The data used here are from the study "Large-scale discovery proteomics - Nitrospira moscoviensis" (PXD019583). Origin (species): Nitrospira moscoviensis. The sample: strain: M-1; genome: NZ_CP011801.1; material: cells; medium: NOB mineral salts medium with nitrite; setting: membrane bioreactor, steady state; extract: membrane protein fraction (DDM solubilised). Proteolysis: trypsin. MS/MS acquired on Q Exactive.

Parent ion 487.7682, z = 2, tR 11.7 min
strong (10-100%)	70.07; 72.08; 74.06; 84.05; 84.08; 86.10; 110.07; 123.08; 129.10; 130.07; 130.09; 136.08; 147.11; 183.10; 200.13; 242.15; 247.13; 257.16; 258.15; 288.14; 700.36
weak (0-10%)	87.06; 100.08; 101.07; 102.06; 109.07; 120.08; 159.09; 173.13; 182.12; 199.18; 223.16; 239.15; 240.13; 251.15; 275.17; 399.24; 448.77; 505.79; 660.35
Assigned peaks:
72.08  V immonium
74.06  T immonium
84.05  Q-NH3 immonium
84.08  K-NH3 immonium
86.10  L/I immonium
100.08  a1
101.07  Q immonium
129.10  y1-H2O
130.09  y1-NH3
147.11  y1
257.16  y2-H2O
258.15  y2-NH3
275.17  y2
700.36  b6
Sequence: (+27.99)-VSLRTDQK - tentative
Neutral mass: 973.522 Da